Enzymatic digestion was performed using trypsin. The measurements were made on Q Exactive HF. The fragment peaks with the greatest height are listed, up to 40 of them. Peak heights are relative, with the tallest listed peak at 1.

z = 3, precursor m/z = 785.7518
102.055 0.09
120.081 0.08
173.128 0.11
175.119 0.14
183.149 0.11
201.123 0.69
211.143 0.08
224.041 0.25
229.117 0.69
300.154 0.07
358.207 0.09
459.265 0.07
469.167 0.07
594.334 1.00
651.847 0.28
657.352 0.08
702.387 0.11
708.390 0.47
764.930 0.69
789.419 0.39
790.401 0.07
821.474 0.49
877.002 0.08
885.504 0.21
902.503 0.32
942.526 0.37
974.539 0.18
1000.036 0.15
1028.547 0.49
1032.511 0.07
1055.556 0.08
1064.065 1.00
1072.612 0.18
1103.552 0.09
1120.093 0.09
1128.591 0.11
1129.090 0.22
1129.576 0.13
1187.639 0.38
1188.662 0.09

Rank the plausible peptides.
VEAGDNQLLLDGRPIQVFSQR
ID confidence: confident, 99%

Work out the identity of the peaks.
y19 2+ (1064.065), y10 2+ (594.334), y13 2+ (764.930), b2 (229.117), a2 (201.123), y14 2+ (821.474), y18 2+ (1028.547), y12 2+ (708.390), y16 2+ (942.526), y11 2+ (651.847), y20 2+ isotope (1129.090), y15 2+ (885.504), y8 (974.539), y17 2+ (1000.036), y1 (175.119), y20 2+ (1128.591), internal-PI-CO (183.149), imm E (102.055), y19-NH3 2+ (1055.556), imm F (120.081), internal-PI (211.143), b3 (300.154)

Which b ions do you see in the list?
b2 and b3.

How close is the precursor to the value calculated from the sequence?
The computed m/z is 785.7520; the error is therefore -0.3 ppm.

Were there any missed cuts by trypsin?
None present.

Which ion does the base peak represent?
m/z 1064.065 is due to y19 2+, that is, the last 19 residues (AGDNQLLLDGRPIQVFSQR), charge 2+.